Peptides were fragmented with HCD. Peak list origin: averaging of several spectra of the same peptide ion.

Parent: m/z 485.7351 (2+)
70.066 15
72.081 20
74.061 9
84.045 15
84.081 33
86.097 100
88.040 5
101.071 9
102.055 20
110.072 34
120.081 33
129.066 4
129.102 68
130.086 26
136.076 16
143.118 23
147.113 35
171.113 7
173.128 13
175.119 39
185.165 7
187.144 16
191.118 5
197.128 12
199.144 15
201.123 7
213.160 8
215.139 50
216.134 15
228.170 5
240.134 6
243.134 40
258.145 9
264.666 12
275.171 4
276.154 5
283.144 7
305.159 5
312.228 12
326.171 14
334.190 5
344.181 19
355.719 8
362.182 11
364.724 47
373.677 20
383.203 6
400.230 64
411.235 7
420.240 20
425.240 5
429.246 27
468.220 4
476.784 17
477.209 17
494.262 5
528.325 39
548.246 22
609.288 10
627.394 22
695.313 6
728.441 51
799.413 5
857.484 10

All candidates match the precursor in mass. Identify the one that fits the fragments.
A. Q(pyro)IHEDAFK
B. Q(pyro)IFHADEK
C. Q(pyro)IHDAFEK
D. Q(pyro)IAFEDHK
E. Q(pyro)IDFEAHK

Q(pyro)IHDAFEK, choice C. Totals of matched b and y ions: 5 for A, 4 for B, 9 for C, 2 for D and 2 for E.

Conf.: 99%
Interpreted peaks:
| m/z | ion |
|---|---|
| 147.113 | y1 |
| 276.154 | y2 |
| 494.262 | y4 |
| 609.288 | y5 |
| 373.677 | y6²⁺ |
| 362.182 | b3 |
| 477.209 | b4 |
| 548.246 | b5 |
| 695.313 | b6 |
| 129.102 | y1-H2O |
| 130.086 | y1-NH3 |
| 258.145 | y2-H2O |
| 84.045 | a1 |
| 197.128 | a2 |
| 334.190 | a3 |
| 84.081 | immonium K-NH3 |
| 86.097 | immonium L/I |
| 88.040 | immonium D |
| 102.055 | immonium E |
| 110.072 | immonium H |
| 120.081 | immonium F |